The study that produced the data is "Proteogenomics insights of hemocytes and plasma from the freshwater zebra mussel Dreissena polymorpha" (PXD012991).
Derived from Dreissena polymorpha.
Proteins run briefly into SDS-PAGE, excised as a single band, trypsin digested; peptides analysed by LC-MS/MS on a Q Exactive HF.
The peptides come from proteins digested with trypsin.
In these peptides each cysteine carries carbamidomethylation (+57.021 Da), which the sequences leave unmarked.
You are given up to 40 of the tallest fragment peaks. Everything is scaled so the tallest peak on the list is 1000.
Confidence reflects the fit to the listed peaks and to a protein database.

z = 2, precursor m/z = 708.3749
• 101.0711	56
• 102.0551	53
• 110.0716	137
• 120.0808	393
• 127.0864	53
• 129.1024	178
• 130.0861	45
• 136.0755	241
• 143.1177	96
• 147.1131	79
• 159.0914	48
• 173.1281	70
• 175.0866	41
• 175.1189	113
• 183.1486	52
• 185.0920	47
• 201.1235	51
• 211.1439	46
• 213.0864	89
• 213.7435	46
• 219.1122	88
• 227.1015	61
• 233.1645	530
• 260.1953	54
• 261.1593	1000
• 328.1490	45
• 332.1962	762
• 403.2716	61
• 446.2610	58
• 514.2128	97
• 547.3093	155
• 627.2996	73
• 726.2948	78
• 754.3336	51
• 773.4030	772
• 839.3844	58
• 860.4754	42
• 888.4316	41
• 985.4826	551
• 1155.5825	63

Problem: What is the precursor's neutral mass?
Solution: 1414.735 Da, obtained as 2 × (m/z − 1.00728).

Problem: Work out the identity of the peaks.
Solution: 147.1131: y1 +K; 260.1953: y2 +L; 446.2610: y4 +GE; 547.3093: y5 +T; 773.4030: y7 +PE; 888.4316: y8 +D; 985.4826: y9 +P; 1155.5825: y11 +AV; 261.1593: b2 +LF; 332.1962: b3 +A; 129.1024: y1-H2O; 130.0861: y1-NH3; 233.1645: a2; 185.0920: int. PD-CO; 213.0864: int. PD; 219.1122: int. FA; 227.1015: int. PE; 328.1490: int. PET; 514.2128: int. PETGE; 627.2996: int. PETGEL; 102.0551: Imm-E; 120.0808: Imm-F

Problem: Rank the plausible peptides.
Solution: LFAVPDPETGELK, probability 0.99

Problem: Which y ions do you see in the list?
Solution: y1, y2, y4, y5, y7, y8, y9 and y11.

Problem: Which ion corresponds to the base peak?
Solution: That peak, m/z 261.1593, is b2: the first 2 residues (LF), charge 1+.

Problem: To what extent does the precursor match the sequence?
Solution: Since the calculated m/z is 708.3745, the error works out to +0.6 ppm.